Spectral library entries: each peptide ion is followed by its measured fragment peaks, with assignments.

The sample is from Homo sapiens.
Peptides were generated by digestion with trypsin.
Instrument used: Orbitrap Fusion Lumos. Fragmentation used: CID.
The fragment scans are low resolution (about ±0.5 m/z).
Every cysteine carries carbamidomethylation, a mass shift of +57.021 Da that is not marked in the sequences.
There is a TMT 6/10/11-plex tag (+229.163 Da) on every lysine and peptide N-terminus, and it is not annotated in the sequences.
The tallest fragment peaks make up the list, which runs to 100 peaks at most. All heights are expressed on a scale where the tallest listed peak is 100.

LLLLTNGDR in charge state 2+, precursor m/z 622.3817
'230.26': 15;
'269.28': 5;
'343.33': 15 <b1>;
'344.23': 5;
'345.24': 9;
'376.38': 24;
'377.22': 5;
'392.24': 7;
'427.64': 5;
'428.29': 7 <a2>;
'430.33': 5;
'447.43': 9;
'456.43': 17 <b2>;
'460.27': 20;
'461.33': 12;
'489.47': 6;
'490.41': 11;
'501.16': 5;
'503.35': 10;
'514.72': 5;
'517.33': 7;
'543.72': 5;
'546.42': 10;
'562.46': 7;
'564.12': 11;
'569.47': 25 <b3>;
'572.09': 7;
'577.27': 6;
'579.73': 5;
'587.22': 10;
'591.67': 16;
'594.08': 11;
'600.20': 11;
'600.97': 9;
'604.48': 8;
'605.36': 7;
'606.20': 32;
'607.62': 19;
'608.47': 12;
'609.75': 7;
'612.04': 11;
'613.49': 100 <prec-H2O 2+>;
'614.46': 12;
'616.60': 10;
'631.81': 5;
'634.60': 6;
'637.00': 9;
'637.84': 6;
'641.32': 22;
'643.17': 5;
'653.02': 6;
'659.22': 6;
'661.72': 12;
'666.12': 21;
'670.00': 5;
'670.88': 7;
'672.18': 10;
'675.46': 16 <y6>;
'676.14': 5;
'679.39': 6;
'681.86': 5;
'682.65': 24 <b4>;
'683.74': 8 <b4 isotope>;
'686.44': 8;
'690.49': 6;
'713.87': 25;
'714.89': 13;
'715.67': 5;
'716.73': 6;
'738.62': 10;
'743.43': 10;
'748.87': 5;
'751.81': 32;
'752.69': 7;
'755.42': 8;
'756.21': 5;
'783.64': 21 <b5>;
'784.57': 22;
'788.37': 35 <y7>;
'808.59': 12;
'812.60': 5;
'821.45': 19;
'854.48': 28;
'855.54': 10;
'868.63': 10;
'879.59': 7 <b6-H2O>;
'887.81': 7;
'899.54': 15;
'900.50': 6;
'901.55': 20 <y8>;
'954.95': 5;
'1014.52': 25;
'1068.53': 10;
'1069.66': 48 <b8>;
'1070.71': 11 <b8 isotope>;
'1085.62': 21;
'1086.65': 36;
'1087.69': 16;
'1088.65': 17;
'1089.62': 14
Reliability: 0.99

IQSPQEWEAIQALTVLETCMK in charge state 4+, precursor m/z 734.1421
'230.17': 9;
'376.34': 100 <y1>;
'377.31': 45;
'456.94': 10;
'473.41': 10;
'491.31': 12;
'492.36': 24;
'505.43': 17;
'507.36': 56 <y2>;
'508.36': 21 <y2 isotope>;
'546.35': 10;
'550.00': 25;
'555.29': 12;
'556.08': 16;
'558.52': 10 <b3>;
'579.46': 12;
'605.75': 24;
'614.31': 29;
'615.01': 22;
'617.31': 42;
'619.67': 11;
'620.59': 12;
'621.46': 14;
'635.41': 15;
'636.37': 13;
'649.89': 69;
'650.64': 37;
'653.51': 25;
'662.52': 35 <y9 2+>;
'663.42': 17;
'667.46': 36 <y3>;
'668.53': 22;
'669.58': 10;
'672.90': 10;
'676.38': 25;
'677.45': 10;
'678.21': 11;
'679.48': 11;
'685.24': 10;
'689.02': 20;
'689.99': 9;
'692.50': 11;
'693.56': 10;
'694.47': 13;
'696.56': 10;
'698.05': 29;
'699.10': 14;
'700.07': 17;
'706.60': 86 <b10 2+>;
'707.57': 11;
'711.51': 10;
'716.50': 48;
'717.48': 16;
'720.17': 10;
'722.11': 13;
'722.98': 23;
'725.27': 12;
'725.88': 39;
'744.37': 10;
'750.60': 20;
'752.88': 11;
'756.49': 11;
'761.82': 28;
'762.75': 19;
'768.40': 25 <y4>;
'769.51': 9 <y4 isotope>;
'770.66': 13 <b11 2+>;
'773.63': 17;
'774.69': 9;
'787.36': 18;
'799.68': 11;
'803.77': 25;
'804.52': 19;
'806.11': 84 <b12 2+>;
'806.80': 24;
'809.87': 22;
'818.65': 24 <y12 2+>;
'819.53': 12;
'820.95': 44;
'845.33': 17;
'853.97': 26;
'857.94': 14;
'862.72': 37 <b13 2+>;
'863.52': 16;
'896.77': 59;
'897.45': 15 <y5>;
'904.23': 14;
'909.91': 14;
'912.67': 46 <b6>;
'913.56': 39;
'918.82': 11 <y14 2+>;
'953.75': 65 <b15-H2O 2+>;
'954.53': 29;
'962.76': 10 <b15 2+>;
'1010.54': 14 <y6>;
'1012.43': 9;
'1019.34': 30 <b16 2+>;
'1020.02': 10;
'1083.99': 12;
'1134.83': 10
Reliability: 0.99

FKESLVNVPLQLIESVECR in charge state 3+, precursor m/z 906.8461
'505.41': 10;
'532.33': 15 <b5 2+>;
'581.90': 22 <b6 2+>;
'638.95': 93 <b7 2+>;
'650.37': 11 <y5>;
'672.63': 11 <y11 2+>;
'674.56': 13;
'688.52': 100 <b8 2+>;
'710.60': 18;
'727.42': 9;
'769.83': 10;
'779.47': 18;
'793.61': 25 <b10 2+>;
'797.06': 10;
'804.59': 11;
'806.43': 11;
'807.55': 49;
'808.35': 11;
'821.63': 9;
'825.45': 10;
'830.51': 8;
'837.20': 12;
'840.42': 18;
'841.18': 8;
'843.90': 10;
'848.69': 9;
'849.71': 13;
'857.36': 27;
'858.39': 13;
'860.39': 14;
'862.55': 12;
'881.93': 11;
'883.54': 11;
'884.85': 20;
'886.08': 18;
'886.98': 11;
'888.39': 29;
'891.01': 34;
'892.53': 35 <y7>;
'893.38': 8 <y7 isotope>;
'894.54': 18;
'895.41': 14;
'896.19': 14;
'897.77': 22;
'929.12': 19;
'930.03': 10;
'931.76': 13;
'935.10': 20;
'938.63': 10;
'940.09': 12;
'944.61': 16;
'946.89': 11;
'950.64': 14 <b4>;
'952.86': 10;
'962.23': 14;
'968.39': 17;
'969.41': 9;
'970.42': 13;
'972.97': 20;
'976.99': 10;
'983.84': 10;
'986.31': 13;
'997.13': 17;
'1004.07': 13;
'1005.62': 17 <y8>;
'1007.76': 24;
'1012.86': 12;
'1027.50': 8;
'1030.69': 10;
'1034.90': 12;
'1039.84': 12;
'1040.75': 30;
'1041.57': 12;
'1043.66': 12;
'1047.29': 14;
'1061.77': 18;
'1063.30': 18;
'1064.78': 10;
'1069.66': 9;
'1070.55': 9;
'1083.68': 19;
'1100.51': 8;
'1106.47': 10;
'1107.47': 16;
'1119.38': 9;
'1133.51': 16 <y9>;
'1146.76': 12;
'1151.88': 11;
'1161.27': 9;
'1162.77': 13 <b6>;
'1176.00': 9;
'1184.41': 10;
'1214.36': 9;
'1272.47': 8;
'1281.74': 16;
'1298.66': 10;
'1343.65': 76 <y11>;
'1344.67': 24 <y11 isotope>;
'1375.81': 30 <b8>;
'1556.80': 12 <y13>
Reliability: 0.99